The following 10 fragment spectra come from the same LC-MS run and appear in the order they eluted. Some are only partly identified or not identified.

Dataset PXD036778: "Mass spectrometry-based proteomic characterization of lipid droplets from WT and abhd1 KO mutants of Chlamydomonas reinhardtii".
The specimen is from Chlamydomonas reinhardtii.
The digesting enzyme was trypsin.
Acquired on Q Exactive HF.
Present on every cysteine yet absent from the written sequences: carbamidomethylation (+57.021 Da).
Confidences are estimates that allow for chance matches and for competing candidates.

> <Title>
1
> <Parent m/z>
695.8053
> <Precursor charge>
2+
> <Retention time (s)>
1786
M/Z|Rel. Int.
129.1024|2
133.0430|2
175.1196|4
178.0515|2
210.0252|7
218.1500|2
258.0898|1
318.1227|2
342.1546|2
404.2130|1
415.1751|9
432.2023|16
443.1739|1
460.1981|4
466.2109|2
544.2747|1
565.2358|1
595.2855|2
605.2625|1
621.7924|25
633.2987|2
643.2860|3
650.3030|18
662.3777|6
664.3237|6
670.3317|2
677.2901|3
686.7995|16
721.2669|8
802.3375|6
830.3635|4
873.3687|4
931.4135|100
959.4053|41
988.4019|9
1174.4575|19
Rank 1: (+42.01)-CTRPICEPCR (confidence 90%)
Assignments: {"133.0430": "immonium C(cam)", "175.1196": "y1", "258.0898": "PC internal", "318.1227": "y2-NH3", "415.1751": "y3-NH3", "432.2023": "y3", "443.1739": "b3-NH3", "460.1981": "b3", "466.2109": "y7++", "670.3317": "b5", "686.7995": "parent-H2O++", "721.2669": "y5", "830.3635": "b6", "931.4135": "y7", "959.4053": "b7"}

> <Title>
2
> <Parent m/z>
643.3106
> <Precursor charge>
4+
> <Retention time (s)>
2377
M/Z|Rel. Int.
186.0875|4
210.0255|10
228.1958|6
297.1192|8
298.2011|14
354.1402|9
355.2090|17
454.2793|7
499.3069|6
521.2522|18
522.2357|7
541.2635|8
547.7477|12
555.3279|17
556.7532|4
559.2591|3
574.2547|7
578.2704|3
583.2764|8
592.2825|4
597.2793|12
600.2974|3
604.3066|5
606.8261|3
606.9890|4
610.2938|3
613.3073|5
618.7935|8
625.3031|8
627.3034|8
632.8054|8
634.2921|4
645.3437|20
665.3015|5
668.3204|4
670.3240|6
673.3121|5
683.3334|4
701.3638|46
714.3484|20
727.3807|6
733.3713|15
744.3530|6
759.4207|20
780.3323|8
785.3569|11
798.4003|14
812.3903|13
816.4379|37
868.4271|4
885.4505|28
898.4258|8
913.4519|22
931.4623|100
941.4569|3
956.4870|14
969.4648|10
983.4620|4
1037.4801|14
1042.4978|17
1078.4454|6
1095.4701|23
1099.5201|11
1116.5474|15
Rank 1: QGQGPAGSDKADVAATGQN(+0.98)GGFTVHAK (confidence 90%)
Assignments: {"186.0875": "b2", "297.1192": "b3-NH3", "354.1402": "b4-NH3", "355.2090": "y3", "454.2793": "y4", "521.2522": "b6-H2O", "522.2357": "b6-NH3", "547.7477": "b12-H2O++", "555.3279": "y5", "556.7532": "b12++", "578.2704": "b7-H2O", "597.2793": "b13-H2O++", "600.2974": "y12-H2O++", "632.8054": "b14-H2O++", "665.3015": "b8-H2O", "668.3204": "b15-H2O++", "759.4207": "y7", "780.3323": "b9-H2O", "816.4379": "y8", "913.4519": "y9-H2O", "931.4623": "y9", "1042.4978": "y10-NH3", "1095.4701": "b12-NH3", "1099.5201": "y11-NH3", "1116.5474": "y11"}

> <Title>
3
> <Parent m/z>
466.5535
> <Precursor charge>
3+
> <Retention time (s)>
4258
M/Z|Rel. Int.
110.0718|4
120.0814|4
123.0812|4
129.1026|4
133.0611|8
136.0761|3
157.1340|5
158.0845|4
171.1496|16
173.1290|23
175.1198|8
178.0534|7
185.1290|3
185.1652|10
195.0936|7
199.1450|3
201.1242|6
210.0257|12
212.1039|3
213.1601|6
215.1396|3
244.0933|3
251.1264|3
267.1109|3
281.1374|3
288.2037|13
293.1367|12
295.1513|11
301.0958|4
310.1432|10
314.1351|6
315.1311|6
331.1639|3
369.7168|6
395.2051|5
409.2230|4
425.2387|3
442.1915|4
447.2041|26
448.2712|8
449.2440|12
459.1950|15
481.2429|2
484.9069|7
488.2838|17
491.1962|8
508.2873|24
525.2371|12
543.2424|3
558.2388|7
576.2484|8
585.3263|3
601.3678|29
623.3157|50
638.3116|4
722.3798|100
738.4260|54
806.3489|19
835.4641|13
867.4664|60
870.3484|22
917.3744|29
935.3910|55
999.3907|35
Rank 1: VVSIEM(+15.99)FEHM(+31.99)K (confidence 85%); or anything else (confidence 15%)
Assignments: {"110.0718": "immonium H", "120.0814": "immonium F", "129.1026": "y1-H2O", "171.1496": "a2", "199.1450": "b2", "310.1432": "y2", "447.2041": "y3", "491.1962": "y7-H2O++", "558.2388": "y4-H2O", "576.2484": "y4", "806.3489": "y6-CH4SO", "870.3484": "y6", "935.3910": "y7-CH4SO", "999.3907": "y7"}

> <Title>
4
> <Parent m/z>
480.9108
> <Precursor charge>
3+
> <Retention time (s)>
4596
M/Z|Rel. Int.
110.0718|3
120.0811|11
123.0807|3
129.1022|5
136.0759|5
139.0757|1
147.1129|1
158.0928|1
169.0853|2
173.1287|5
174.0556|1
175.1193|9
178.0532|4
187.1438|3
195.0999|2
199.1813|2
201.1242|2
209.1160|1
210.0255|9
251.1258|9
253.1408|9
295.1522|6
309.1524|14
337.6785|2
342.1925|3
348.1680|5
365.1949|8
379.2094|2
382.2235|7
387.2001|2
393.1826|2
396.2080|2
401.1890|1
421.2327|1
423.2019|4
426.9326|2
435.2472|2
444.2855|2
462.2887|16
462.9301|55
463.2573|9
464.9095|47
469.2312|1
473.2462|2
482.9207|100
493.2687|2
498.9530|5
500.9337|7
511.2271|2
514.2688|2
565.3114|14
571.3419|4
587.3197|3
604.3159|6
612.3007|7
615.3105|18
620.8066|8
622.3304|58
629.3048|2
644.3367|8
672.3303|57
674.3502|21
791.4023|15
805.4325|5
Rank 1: TVREEGFGSLW(+3.99)R (confidence 90%)
Assignments: {"120.0811": "immonium F", "158.0928": "y1-NH3", "173.1287": "a2", "175.1193": "y1", "201.1242": "b2", "348.1680": "y2-NH3", "365.1949": "y2", "565.3114": "y4", "587.3197": "a5", "604.3159": "y5-H2O", "612.3007": "y10-NH3++", "615.3105": "b5", "620.8066": "y10++", "622.3304": "y5", "644.3367": "a6", "672.3303": "b6"}

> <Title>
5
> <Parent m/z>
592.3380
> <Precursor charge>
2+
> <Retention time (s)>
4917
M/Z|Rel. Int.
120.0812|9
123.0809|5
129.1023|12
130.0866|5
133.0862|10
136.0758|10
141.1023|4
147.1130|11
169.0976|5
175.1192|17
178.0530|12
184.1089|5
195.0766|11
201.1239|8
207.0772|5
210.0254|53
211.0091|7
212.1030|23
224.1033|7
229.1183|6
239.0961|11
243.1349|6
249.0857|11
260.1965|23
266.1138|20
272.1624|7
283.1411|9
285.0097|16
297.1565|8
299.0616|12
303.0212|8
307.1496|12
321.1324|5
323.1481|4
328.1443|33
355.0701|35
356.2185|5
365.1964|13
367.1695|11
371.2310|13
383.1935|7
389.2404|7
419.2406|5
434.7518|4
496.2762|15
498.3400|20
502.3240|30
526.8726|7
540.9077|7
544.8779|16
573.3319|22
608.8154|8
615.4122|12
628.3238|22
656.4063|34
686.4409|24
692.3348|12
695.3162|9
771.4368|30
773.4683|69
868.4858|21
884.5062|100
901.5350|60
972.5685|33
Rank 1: NPAQSALLELK (confidence 99%)
Assignments: {"129.1023": "y1-H2O", "130.0866": "y1-NH3", "141.1023": "PA-CO internal", "147.1130": "y1", "169.0976": "PA internal", "184.1089": "a2", "195.0766": "b2-NH3", "212.1030": "b2", "243.1349": "LE internal", "260.1965": "y2", "266.1138": "b3-NH3", "272.1624": "SAL internal", "283.1411": "b3", "297.1565": "PAQ internal", "356.2185": "LLE internal", "371.2310": "y3-H2O", "389.2404": "y3", "502.3240": "y4", "615.4122": "y5", "686.4409": "y6", "773.4683": "y7", "884.5062": "y8-NH3", "901.5350": "y8", "972.5685": "y9"}

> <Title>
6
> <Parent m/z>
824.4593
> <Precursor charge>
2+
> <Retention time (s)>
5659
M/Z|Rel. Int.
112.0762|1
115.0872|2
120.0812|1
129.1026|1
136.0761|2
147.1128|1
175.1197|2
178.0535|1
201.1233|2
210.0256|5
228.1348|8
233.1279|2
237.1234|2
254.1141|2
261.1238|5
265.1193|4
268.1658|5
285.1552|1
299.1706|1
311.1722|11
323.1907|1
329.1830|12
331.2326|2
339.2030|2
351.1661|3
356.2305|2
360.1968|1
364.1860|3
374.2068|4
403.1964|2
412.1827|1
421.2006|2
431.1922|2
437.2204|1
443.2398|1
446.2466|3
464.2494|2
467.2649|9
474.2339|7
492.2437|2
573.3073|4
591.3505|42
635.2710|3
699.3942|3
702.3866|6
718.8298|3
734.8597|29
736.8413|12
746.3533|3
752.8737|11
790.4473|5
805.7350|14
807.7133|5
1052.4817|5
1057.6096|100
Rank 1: AK(+27.99)TYVPAVAQPYIAK (confidence 80%); or (+27.99)-AKTYVPAVAQPYIAK (confidence 10%)
Too few site-determining ions to place the modification firmly.
Assignments under the best match: {"129.1026": "y1-H2O", "136.0761": "immonium Y", "147.1128": "y1", "201.1233": "y2-NH3", "228.1348": "b2", "233.1279": "PY-CO internal", "237.1234": "TY-CO internal", "261.1238": "PY internal", "265.1193": "TY internal", "268.1658": "VPA internal", "299.1706": "VAQ internal", "311.1722": "b3-H2O", "329.1830": "b3", "331.2326": "y3", "339.2030": "PAVA internal", "364.1860": "TYV internal", "374.2068": "PYI internal", "464.2494": "a4", "467.2649": "PAVAQ internal", "474.2339": "b4-H2O", "492.2437": "b4", "573.3073": "b5-H2O", "591.3505": "y5", "702.3866": "y6-NH3", "790.4473": "y7", "1057.6096": "y10"}

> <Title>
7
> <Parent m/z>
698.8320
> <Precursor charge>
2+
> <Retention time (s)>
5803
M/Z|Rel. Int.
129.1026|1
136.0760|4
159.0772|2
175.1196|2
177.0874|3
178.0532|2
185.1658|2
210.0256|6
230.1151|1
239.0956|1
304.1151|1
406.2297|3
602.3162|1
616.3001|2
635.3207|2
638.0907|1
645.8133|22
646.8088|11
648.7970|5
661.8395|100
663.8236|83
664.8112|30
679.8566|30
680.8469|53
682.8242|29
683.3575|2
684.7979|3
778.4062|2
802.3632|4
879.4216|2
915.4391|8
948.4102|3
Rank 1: STDAQLDALYAASA (confidence 90%)
Assignments: {"136.0760": "immonium Y", "159.0772": "y2-H2O", "177.0874": "y2", "230.1151": "y3-H2O", "304.1151": "b3", "616.3001": "b6", "802.3632": "b8", "915.4391": "b9"}

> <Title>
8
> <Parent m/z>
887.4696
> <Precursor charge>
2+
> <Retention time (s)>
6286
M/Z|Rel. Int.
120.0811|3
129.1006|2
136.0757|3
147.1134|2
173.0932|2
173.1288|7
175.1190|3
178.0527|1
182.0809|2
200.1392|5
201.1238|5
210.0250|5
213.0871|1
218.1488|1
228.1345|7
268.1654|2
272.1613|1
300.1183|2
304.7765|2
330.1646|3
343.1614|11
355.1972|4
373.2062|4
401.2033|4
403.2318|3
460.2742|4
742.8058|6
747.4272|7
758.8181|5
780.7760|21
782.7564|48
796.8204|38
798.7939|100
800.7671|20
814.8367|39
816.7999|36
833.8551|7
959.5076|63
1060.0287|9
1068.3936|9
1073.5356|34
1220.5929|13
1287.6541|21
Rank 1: SIATLDVNPDSTVAELK via the M+1 peak (confidence 99%)
Assignments: {"147.1134": "y1", "173.1288": "a2", "201.1238": "b2", "272.1613": "b3", "300.1183": "PDS internal", "330.1646": "TLD internal", "355.1972": "b4-H2O", "373.2062": "b4", "401.2033": "ATLD internal", "460.2742": "y4", "747.4272": "y7", "959.5076": "y9", "1287.6541": "y12"}

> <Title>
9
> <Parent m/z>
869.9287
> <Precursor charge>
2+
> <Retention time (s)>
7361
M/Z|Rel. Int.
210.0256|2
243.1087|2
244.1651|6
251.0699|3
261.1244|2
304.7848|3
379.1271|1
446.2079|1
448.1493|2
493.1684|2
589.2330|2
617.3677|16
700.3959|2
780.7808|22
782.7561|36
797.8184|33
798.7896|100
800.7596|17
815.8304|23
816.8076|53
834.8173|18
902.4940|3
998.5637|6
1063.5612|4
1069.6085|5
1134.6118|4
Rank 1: SM(+31.99)QNLANALM(+15.99)PYLPK (confidence 40%); or anything else (confidence 60%)
Assignments: {"244.1651": "y2", "251.0699": "b2", "379.1271": "b3", "493.1684": "b4", "589.2330": "b5-NH3", "617.3677": "y5", "998.5637": "y9-CH4SO", "1069.6085": "y10-CH4SO"}

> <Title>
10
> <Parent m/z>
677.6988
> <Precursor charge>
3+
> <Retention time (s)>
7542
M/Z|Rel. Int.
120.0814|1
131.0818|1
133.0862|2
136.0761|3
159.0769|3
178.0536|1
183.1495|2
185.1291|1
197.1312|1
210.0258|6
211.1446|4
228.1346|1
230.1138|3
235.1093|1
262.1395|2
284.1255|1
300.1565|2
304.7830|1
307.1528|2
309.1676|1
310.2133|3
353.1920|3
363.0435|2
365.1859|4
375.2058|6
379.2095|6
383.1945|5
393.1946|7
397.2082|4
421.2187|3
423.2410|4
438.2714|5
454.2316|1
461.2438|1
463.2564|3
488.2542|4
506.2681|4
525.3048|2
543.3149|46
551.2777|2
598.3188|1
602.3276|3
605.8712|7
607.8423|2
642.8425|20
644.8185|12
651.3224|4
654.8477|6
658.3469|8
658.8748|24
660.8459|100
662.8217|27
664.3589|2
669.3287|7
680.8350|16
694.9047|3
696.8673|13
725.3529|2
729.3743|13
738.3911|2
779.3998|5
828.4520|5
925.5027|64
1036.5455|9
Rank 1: SAAYLYPLVQPVADPALDK (confidence 99%)
Assignments: {"131.0818": "a2", "136.0761": "immonium Y", "159.0769": "b2", "230.1138": "b3", "262.1395": "y2", "284.1255": "ADP internal", "300.1565": "ALD internal", "310.2133": "PLV internal", "365.1859": "y7++", "383.1945": "PVAD internal", "397.2082": "DPAL internal", "438.2714": "PLVQ internal", "463.2564": "y9++", "488.2542": "b5-H2O", "506.2681": "b5", "525.3048": "y5-H2O", "543.3149": "y5", "651.3224": "b6-H2O", "658.3469": "y6", "669.3287": "b6", "729.3743": "y7", "828.4520": "y8", "925.5027": "y9", "1036.5455": "y10-NH3"}